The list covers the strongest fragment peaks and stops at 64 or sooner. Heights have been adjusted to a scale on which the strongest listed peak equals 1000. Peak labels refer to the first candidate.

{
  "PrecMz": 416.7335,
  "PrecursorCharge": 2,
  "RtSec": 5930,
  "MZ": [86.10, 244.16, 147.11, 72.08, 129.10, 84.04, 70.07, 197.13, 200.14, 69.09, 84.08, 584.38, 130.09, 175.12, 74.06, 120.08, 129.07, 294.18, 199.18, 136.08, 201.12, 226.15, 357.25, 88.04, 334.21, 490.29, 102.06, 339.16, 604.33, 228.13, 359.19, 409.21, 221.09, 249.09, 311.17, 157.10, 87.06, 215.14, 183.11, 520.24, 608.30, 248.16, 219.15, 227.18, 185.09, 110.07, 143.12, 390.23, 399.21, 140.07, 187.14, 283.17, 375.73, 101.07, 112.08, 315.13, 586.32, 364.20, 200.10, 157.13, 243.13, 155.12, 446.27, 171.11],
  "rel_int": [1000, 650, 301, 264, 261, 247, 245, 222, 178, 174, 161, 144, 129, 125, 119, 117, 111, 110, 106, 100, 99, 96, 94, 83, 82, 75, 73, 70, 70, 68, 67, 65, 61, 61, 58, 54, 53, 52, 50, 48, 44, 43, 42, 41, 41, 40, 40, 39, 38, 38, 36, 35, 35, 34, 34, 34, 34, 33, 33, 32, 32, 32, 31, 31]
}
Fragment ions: y(1) 147.11, y(2) 244.16, y(3) 357.25, y(6) 584.38, b(2) 249.09, y(1)-H2O 129.10, y(1)-NH3 130.09, y(2)-H2O 226.15, y(7)-H2O++ 334.21, b(2)-CH4SO 185.09, a(2) 221.09, internal GGL 228.13, imm(P) 70.07, imm(T) 74.06, imm(K-NH3) 84.08, imm(L/I) 86.10
Sequence: M[Oxidation]TGGLLPK - very high, 99%
Modified residues: oxidation on M1; Formula: C36H65N9O11S; Monoisotopic mass: 831.4524 Da; Bond coverage: 4 of 7; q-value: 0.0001; Measured neutral mass: 831.452 Da

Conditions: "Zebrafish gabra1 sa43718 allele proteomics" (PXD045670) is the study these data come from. organism=Danio rerio. TCA precipitation, PreOmics iST tryptic digestion, C18 nanoLC (180 min gradient), Q Exactive Plus DDA top10 positive mode, label-free spectral counts. Experimental condition: material: whole brain homogenate. Protease for the digest: trypsin.